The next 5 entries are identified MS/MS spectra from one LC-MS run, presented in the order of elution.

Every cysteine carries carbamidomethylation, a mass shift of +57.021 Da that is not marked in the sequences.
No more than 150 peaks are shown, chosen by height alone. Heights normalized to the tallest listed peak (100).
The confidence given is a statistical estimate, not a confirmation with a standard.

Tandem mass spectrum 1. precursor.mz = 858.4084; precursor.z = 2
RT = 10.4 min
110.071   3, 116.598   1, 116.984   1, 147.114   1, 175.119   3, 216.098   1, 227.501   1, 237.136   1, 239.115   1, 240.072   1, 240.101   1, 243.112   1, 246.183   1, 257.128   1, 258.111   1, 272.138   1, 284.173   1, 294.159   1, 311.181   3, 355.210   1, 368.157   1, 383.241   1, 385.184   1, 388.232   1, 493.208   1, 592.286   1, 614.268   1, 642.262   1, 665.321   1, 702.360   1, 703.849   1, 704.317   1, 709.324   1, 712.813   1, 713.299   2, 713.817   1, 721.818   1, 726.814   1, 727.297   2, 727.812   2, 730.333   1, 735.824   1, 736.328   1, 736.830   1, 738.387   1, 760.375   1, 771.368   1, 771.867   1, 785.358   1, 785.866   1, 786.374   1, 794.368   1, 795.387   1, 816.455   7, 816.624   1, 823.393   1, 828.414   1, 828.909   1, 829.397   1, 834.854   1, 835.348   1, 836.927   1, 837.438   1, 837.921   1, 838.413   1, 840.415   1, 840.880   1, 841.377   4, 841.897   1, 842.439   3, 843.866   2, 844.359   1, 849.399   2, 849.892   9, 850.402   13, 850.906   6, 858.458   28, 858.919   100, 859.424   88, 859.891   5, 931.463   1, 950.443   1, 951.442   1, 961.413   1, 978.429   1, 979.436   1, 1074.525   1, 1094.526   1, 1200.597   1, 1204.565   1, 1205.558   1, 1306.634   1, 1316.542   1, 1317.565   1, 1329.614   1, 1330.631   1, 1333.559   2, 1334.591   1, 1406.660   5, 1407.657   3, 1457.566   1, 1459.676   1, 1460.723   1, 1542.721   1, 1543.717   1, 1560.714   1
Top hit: QQQQESQVPEEHVK plus a sodium ion in place of a proton (+21.982 Da), site not determined
Probability correct: 90%
Other candidates: none
Marked peaks: [(110.07, "H immonium"), (147.11, "y1"), (239.12, "b2-H2O"), (240.10, "b2-NH3"), (246.18, "y2"), (257.13, "b2"), (368.16, "b3-NH3"), (383.24, "y3"), (385.18, "b3"), (721.82, "y12-NH3²⁺"), (726.81, "b12-H2O²⁺"), (727.30, "b12-NH3²⁺"), (730.33, "y12²⁺"), (735.82, "b12²⁺"), (736.33, "b12²⁺+i"), (736.83, "b12²⁺+2i"), (760.38, "y6"), (785.36, "b13²⁺"), (785.87, "b13²⁺+i"), (786.37, "b13²⁺+2i"), (794.37, "y13²⁺"), (849.40, "precursor-H2O²⁺"), (849.89, "precursor-NH3²⁺"), (1074.53, "y9"), (1316.54, "b11-NH3"), (1333.56, "b11"), (1459.68, "y12")]

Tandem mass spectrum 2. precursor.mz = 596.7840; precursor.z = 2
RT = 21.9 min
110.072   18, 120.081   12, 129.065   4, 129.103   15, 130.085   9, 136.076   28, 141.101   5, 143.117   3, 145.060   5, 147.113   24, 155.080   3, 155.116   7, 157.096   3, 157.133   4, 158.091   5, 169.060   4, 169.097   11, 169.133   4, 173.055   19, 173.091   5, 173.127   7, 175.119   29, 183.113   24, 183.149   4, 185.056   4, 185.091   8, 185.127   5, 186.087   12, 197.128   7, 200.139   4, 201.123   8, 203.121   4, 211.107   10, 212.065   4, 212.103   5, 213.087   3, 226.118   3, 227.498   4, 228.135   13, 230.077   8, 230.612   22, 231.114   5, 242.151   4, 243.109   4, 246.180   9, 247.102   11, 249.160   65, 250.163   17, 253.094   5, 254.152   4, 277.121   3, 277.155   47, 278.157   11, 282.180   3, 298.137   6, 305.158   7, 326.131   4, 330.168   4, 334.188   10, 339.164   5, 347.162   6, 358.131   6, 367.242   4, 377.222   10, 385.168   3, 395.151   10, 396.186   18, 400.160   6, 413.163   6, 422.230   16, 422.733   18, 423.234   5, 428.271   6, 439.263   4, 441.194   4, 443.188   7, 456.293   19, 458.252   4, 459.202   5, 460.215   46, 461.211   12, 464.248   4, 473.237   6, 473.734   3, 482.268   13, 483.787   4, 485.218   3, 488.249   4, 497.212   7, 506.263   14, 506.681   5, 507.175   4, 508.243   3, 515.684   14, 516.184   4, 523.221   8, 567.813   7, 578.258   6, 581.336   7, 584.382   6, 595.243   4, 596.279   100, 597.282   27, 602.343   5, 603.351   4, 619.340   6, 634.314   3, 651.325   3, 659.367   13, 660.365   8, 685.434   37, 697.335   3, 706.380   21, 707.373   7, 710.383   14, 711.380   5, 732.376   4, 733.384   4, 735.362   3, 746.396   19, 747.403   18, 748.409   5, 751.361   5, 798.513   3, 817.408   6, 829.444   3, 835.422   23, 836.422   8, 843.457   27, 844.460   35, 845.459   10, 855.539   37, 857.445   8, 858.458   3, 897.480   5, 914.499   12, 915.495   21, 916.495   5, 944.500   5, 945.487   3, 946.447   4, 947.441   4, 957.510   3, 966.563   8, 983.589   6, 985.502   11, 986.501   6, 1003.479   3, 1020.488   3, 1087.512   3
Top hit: N(+0.98)GGQESIEMVK
Probability correct: 90%
Other candidates: none
Marked peaks: [(129.10, "y1-H2O"), (130.09, "y1-NH3"), (145.06, "a2"), (147.11, "y1"), (173.06, "b2"), (212.07, "b3-H2O"), (230.08, "b3"), (246.18, "y2"), (358.13, "b4"), (377.22, "y3"), (473.24, "y8-H2O²⁺"), (473.73, "y8-H2O²⁺+i"), (488.25, "y4-H2O"), (506.26, "y4"), (619.34, "y5"), (706.38, "y6"), (817.41, "y7-H2O"), (835.42, "y7"), (836.42, "y7+i"), (946.45, "y8-NH3"), (1003.48, "y9-NH3"), (1020.49, "y9")]

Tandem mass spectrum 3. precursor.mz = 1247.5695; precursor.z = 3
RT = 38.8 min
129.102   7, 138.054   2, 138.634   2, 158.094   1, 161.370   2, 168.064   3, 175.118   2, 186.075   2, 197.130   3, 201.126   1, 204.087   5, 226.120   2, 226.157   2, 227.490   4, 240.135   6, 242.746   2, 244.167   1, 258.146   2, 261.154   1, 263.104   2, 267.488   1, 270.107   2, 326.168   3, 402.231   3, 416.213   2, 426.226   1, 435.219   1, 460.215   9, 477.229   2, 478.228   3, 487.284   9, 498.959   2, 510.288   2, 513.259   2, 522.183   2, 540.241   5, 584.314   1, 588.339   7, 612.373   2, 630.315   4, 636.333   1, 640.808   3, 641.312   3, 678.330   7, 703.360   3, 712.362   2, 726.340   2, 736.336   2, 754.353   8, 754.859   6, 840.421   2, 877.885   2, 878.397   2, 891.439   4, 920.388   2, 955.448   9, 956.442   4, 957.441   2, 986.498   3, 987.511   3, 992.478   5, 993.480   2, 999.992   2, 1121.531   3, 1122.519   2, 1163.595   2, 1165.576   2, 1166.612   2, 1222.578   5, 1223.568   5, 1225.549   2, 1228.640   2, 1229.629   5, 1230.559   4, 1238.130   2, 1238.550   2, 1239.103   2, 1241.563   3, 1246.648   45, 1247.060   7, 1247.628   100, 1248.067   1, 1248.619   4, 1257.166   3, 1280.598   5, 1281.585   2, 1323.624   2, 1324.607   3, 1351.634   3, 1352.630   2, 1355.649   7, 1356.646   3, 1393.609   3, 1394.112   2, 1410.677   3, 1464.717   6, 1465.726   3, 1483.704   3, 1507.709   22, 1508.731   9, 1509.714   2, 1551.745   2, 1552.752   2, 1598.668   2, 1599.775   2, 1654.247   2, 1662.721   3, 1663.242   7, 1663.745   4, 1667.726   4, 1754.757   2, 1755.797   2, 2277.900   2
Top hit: ASEKPAGAQDPIDALSGDFDSCPSTTETSTDTPKDK via the M+1 peak
Probability correct: 99%
Other candidates: none
Marked peaks: [(129.10, "y1-H2O"), (226.12, "int(PAG)"), (226.16, "int(KP)"), (240.14, "int(EK-H2O)"), (258.15, "int(EK)"), (263.10, "int(DF)"), (270.11, "b3-H2O"), (326.17, "int(DPI)"), (416.21, "b4"), (478.23, "b10²⁺"), (487.28, "y4"), (510.29, "int(PIDAL)"), (513.26, "b5"), (540.24, "int(PAGAQD)"), (584.31, "b6"), (588.34, "y5"), (640.81, "b13²⁺"), (641.31, "b7"), (703.36, "y6"), (712.36, "b8"), (754.35, "y14²⁺"), (754.86, "y14²⁺+i"), (840.42, "b9"), (877.89, "y16²⁺"), (891.44, "y8"), (955.45, "b10"), (992.48, "y9"), (993.48, "y9+i"), (1121.53, "y10"), (1165.58, "b12"), (1222.58, "y11"), (1230.56, "y23²⁺"), (1241.56, "precursor-NH3³⁺"), (1280.60, "b13"), (1323.62, "y12"), (1351.63, "b14"), (1352.63, "b14+i"), (1393.61, "y13-NH3"), (1410.68, "y13"), (1464.72, "b15"), (1465.73, "b15+i"), (1507.71, "y14"), (1551.75, "b16"), (1552.75, "b16+i"), (1654.25, "y32-NH3²⁺"), (1662.72, "y32²⁺"), (1667.73, "y15"), (1754.76, "y16")]

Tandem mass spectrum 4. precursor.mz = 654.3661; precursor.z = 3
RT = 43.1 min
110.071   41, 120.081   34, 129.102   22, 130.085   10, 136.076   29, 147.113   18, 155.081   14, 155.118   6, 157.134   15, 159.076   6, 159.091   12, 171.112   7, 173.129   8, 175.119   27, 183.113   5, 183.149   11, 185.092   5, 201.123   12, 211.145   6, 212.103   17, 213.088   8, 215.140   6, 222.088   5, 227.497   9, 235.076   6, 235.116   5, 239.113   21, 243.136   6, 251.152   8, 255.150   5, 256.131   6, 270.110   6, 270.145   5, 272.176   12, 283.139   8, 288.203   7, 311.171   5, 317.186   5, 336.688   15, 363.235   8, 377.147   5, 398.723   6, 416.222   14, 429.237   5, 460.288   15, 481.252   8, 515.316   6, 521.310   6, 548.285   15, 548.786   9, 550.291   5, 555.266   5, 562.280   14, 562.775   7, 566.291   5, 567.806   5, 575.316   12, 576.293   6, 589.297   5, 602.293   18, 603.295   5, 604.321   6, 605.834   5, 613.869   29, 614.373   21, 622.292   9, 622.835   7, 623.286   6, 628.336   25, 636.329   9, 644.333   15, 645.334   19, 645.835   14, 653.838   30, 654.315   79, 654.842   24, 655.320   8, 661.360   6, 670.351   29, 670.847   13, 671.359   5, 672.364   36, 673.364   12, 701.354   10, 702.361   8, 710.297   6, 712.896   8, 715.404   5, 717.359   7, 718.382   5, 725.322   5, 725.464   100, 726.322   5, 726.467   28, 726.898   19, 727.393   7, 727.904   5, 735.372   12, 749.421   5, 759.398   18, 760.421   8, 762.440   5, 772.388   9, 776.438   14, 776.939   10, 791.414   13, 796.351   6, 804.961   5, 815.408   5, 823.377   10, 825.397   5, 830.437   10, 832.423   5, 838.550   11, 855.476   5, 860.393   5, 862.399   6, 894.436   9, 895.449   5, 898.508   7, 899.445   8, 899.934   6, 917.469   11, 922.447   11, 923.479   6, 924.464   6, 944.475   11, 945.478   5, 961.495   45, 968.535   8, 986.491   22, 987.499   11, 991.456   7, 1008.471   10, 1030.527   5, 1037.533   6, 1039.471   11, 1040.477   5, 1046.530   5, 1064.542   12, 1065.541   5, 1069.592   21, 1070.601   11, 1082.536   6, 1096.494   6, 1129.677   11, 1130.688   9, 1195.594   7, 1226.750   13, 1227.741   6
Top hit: PGPTGPDLPPGHIPIQVIR
Probability correct: 99%
Other candidates: none
Marked peaks: [(110.07, "H immonium"), (155.08, "b2"), (175.12, "y1"), (256.13, "int(GPT)"), (270.11, "int(GPD)"), (288.20, "y2"), (363.24, "y6²⁺"), (562.28, "b12²⁺"), (613.87, "y11²⁺"), (614.37, "y11²⁺+i"), (622.29, "b7"), (717.36, "b8-H2O"), (725.46, "y6"), (726.47, "y6+i"), (735.37, "b8"), (804.96, "y15²⁺"), (832.42, "b9"), (838.55, "y7"), (855.48, "y16²⁺"), (986.49, "b11"), (987.50, "b11+i"), (1129.68, "y10"), (1130.69, "y10+i"), (1226.75, "y11")]

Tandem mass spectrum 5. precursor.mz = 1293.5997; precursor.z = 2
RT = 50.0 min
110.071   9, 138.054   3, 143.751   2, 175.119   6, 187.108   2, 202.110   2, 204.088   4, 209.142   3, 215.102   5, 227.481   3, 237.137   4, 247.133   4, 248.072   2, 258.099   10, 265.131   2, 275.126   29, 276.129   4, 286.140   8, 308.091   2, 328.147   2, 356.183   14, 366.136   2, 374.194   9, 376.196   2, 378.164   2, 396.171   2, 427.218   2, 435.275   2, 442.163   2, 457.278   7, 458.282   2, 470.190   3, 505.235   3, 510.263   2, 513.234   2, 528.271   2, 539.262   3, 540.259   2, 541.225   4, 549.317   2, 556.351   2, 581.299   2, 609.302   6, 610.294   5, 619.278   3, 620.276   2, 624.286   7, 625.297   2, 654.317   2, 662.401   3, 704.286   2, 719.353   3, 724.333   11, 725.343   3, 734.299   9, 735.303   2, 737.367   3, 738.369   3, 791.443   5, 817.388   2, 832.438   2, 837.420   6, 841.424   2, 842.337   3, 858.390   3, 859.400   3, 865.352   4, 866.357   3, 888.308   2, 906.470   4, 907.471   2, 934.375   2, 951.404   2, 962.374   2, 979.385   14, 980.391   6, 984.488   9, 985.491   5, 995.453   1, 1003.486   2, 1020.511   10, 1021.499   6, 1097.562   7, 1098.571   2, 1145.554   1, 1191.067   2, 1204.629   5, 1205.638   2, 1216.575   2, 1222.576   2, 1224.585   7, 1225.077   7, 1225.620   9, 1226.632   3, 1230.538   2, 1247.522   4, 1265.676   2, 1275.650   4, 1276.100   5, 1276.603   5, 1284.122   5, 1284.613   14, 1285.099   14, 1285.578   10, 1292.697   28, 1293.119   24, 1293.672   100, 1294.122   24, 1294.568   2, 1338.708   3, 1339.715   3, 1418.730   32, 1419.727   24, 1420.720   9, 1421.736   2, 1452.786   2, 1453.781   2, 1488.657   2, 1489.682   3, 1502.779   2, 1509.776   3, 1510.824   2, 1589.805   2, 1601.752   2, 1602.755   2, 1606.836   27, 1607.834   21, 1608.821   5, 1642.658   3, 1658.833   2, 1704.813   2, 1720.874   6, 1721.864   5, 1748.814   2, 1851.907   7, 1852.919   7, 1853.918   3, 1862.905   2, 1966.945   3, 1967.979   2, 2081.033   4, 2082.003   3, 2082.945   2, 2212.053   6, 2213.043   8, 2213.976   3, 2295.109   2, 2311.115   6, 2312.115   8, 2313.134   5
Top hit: HHVMNDMNPGNLQLFINAYNSR via the M+1 peak
Probability correct: 90%
Other candidates: none
Marked peaks: [(110.07, "H immonium"), (175.12, "y1"), (237.14, "int(HV)"), (247.13, "a2"), (275.13, "b2"), (276.13, "b2+i"), (356.18, "b3-H2O"), (374.19, "b3"), (376.20, "y3"), (505.24, "b4"), (539.26, "y4"), (610.29, "y5"), (619.28, "b5"), (620.28, "b5+i"), (724.33, "y6"), (725.34, "y6+i"), (734.30, "b6"), (735.30, "b6+i"), (837.42, "y7"), (865.35, "b7"), (866.36, "b7+i"), (962.37, "b8-NH3"), (979.39, "b8"), (980.39, "b8+i"), (984.49, "y8"), (985.49, "y8+i"), (1097.56, "y9"), (1098.57, "y9+i"), (1224.59, "y21²⁺"), (1225.08, "y21²⁺+i"), (1225.62, "y10"), (1226.63, "y10+i"), (1247.52, "b11"), (1284.12, "precursor-H2O²⁺"), (1284.61, "precursor-NH3²⁺"), (1293.12, "precursor²⁺"), (1338.71, "y11"), (1339.72, "y11+i"), (1452.79, "y12"), (1453.78, "y12+i"), (1488.66, "b13"), (1509.78, "y13"), (1589.81, "y14-NH3"), (1601.75, "b14"), (1602.76, "b14+i"), (1606.84, "y14"), (1607.83, "y14+i"), (1720.87, "y15"), (1721.86, "y15+i"), (1748.81, "b15"), (1851.91, "y16"), (1852.92, "y16+i"), (1853.92, "y16+2i"), (1966.95, "y17"), (2212.05, "y19"), (2213.04, "y19+i"), (2311.12, "y20"), (2312.12, "y20+i"), (2313.13, "y20+2i")]

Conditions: The sample analysed here came from Bos taurus. The study follows how the rumen epithelium of dairy calves changes in protein make-up from birth to after weaning. Male Holstein calves were sampled at day 0, 30, 60 and 90 of age, five per age. Their rumen epithelium was profiled by label-free shotgun proteomics. The sample: strain: Holstein; material: rumen epithelium. Enzyme used for proteolysis: trypsin. Instrument used: Q Exactive HF. Fragmentation used: HCD.